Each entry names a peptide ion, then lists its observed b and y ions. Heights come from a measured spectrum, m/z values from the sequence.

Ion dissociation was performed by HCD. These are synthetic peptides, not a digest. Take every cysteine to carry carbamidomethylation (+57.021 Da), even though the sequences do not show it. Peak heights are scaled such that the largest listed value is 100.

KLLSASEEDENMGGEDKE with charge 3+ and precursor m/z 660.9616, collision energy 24
148.0604	26	y1
242.1863	3	b2
276.1554	9	y2
355.2704	15	b3
383.1578	6	y7 2+
391.1823	15	y3
429.7320	3	b8 2+
440.1793	6	y8 2+
442.3024	3	b4
487.2455	6	b9 2+
513.3395	12	b5
520.2249	3	y4
551.7668	3	b10 2+
577.2464	24	y5
600.3715	6	b6
608.7882	12	b11 2+
634.2679	100	y6
674.3085	6	b12 2+
729.4141	15	b7
765.3083	18	y7
858.4567	9	b8
973.4836	12	b9
1102.5262	12	b10
1216.5692	9	b11

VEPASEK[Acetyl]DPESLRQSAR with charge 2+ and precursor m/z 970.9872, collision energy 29
175.1190	7	y1
229.1183	4	b2
461.2467	3	y4
522.2833	100	y9 2+
613.2828	1	b6
664.8495	6	y11 2+
729.3708	1	y12 2+
772.8868	1	y13 2+
783.3883	1	b7
817.4639	5	y7
848.4128	14	b15 2+
856.9318	44	y15 2+
898.4153	21	b8
1043.5592	59	y9

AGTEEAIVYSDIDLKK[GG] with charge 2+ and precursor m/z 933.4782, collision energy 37
129.0659	5	b2
230.1135	21	b3
261.1557	54	y1
359.1561	8	b4
389.2507	100	y2
488.1987	15	b5
502.3347	59	y3
559.2358	24	b6
617.3617	30	y4
672.3199	10	b7
730.4457	11	y5
845.4727	6	y6
932.5048	19	y7
1095.5681	22	y8
1194.6365	21	y9
1378.7577	5	y11

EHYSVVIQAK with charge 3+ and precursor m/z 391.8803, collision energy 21
147.1128	7	y1
218.1499	15	y2
230.1499	5	y4 2+
267.1088	8	b2
279.6841	15	y5 2+
346.2085	20	y3
430.1721	7	b3
459.2926	100	y4
517.2042	26	b4
558.3610	47	y5
616.2725	29	b5
715.3409	9	b6

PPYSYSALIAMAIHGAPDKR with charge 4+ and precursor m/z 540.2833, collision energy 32
175.1190	11	y1
258.1505	1	y4 2+
303.2139	82	y2
322.1823	2	y9 3+
358.1761	10	b3
389.5415	2	y11 3+
390.7092	31	y7 2+
445.2082	8	b4
447.2512	12	y8 2+
482.7698	18	y9 2+
515.2936	9	y4
548.2900	41	y10 2+
583.8086	100	y11 2+
586.3307	4	y5
608.2715	7	b5
640.3506	65	y12 2+
643.3522	40	y6
695.3035	13	b6
696.8926	9	y13 2+
732.4112	3	y14 2+
766.3406	59	b7
775.9272	1	y15 2+
780.4111	34	y7
879.4247	51	b8
893.4952	4	y8
964.5323	5	y9
982.5065	1	y18 2+
992.5088	5	b9
1063.5459	1	b10
1095.5728	2	y10

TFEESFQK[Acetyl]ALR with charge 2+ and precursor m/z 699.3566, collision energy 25
175.1190	21	y1
249.1234	62	b2
288.2030	16	y2
359.2401	24	y3
378.1660	27	b3
402.7400	1	y6 2+
446.2560	4	y7 2+
507.2086	18	b4
510.7773	3	y8 2+
529.3456	28	y4
575.2986	24	y9 2+
594.2406	8	b5
648.8328	12	y10 2+
657.4042	36	y5
741.3090	3	b6
804.4727	36	y6
869.3676	4	b7
891.5047	73	y7
1020.5472	64	y8
1039.4731	7	b8
1110.5103	6	b9
1149.5898	100	y9
1223.5942	6	b10

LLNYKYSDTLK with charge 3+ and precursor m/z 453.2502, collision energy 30
147.1128	44	y1
227.1754	22	b2
260.1969	12	y2
341.2183	4	b3
361.2445	29	y3
427.7346	18	y7 2+
476.2715	9	y4
509.2662	25	y8 2+
563.3035	36	y5
566.2877	80	y9 2+
606.3190	7	b10 2+
622.8297	84	y10 2+
726.3668	100	y6
854.4618	64	y7
1017.5251	24	y8

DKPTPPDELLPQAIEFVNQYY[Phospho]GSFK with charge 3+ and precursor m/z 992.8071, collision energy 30
147.1128	11	y1
244.1292	9	b2
294.1812	15	y2
341.1819	2	b3
376.1847	3	b7 2+
381.2133	10	y3
438.2347	38	y4
440.7060	2	b8 2+
442.2296	16	b4
486.6968	1	y7 2+
497.2480	6	b9 2+
539.2824	34	b5
543.7183	6	y8 2+
553.7900	6	b10 2+
593.2524	2	y9 2+
602.3164	5	b11 2+
666.3457	36	b12 2+
681.2643	50	y5
701.8643	64	b13 2+
751.3621	9	b7
758.4063	15	b14 2+
822.9276	16	b15 2+
844.3277	56	y6
880.4047	11	b8
896.4618	4	b16 2+
935.9242	12	y15 2+
945.9960	2	b17 2+
972.3863	7	y7
993.4888	25	b9
1067.0468	2	b19 2+
1086.4292	79	y8
1106.5729	100	b10
1185.4976	31	y9
1203.6256	5	b11
1268.0958	1	y21 2+
1331.6842	6	b12
1332.5660	24	y10
1402.7213	14	b13
1461.6086	15	y11
1515.8053	4	b14
1574.6927	4	y12

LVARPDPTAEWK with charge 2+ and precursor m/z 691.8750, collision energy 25
147.1128	16	y1
333.1921	62	y2
440.2980	7	b4
461.2613	4	b9 2+
462.2347	6	y3
525.7825	8	b10 2+
533.2719	3	y4
618.8222	7	b11 2+
652.3777	100	b6
731.3723	75	y6
850.4781	7	b8
921.5153	10	b9
943.4520	12	y8
1050.5579	82	b10
1236.6372	23	b11